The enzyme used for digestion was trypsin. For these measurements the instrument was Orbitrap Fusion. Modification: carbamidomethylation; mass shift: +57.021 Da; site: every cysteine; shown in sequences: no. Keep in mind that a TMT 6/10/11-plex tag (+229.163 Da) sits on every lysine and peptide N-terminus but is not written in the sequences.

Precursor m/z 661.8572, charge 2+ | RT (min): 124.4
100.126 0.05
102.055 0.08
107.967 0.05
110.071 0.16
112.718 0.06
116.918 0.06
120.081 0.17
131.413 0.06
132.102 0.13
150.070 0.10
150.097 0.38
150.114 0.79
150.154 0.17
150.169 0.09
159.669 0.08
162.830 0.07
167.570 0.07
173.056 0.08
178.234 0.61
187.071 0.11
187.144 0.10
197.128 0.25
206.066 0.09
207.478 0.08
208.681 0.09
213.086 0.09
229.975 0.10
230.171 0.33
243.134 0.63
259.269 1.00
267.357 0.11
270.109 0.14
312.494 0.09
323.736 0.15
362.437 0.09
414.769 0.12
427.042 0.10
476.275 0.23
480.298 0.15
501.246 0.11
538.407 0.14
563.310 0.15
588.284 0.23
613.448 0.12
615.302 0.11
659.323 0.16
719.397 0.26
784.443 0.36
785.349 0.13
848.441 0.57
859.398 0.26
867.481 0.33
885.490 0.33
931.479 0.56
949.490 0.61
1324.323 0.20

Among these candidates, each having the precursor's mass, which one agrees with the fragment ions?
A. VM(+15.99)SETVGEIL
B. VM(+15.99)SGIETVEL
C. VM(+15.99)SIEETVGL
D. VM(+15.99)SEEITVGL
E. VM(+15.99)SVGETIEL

Selected: E, VM(+15.99)SVGETIEL. Matched b and y ions: 4 for A, 3 for B, 3 for C, 3 for D and 6 for E.

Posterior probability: 0.99
Ion assignments: 102.055 = imm E, 132.102 = y1, 230.171 = intact tag, 243.134 = y2-18, 476.275 = b2, 563.310 = b3, 719.397 = b5, 784.443 = b6-64, 848.441 = b6, 885.490 = b7-64, 931.479 = b7-18, 949.490 = b7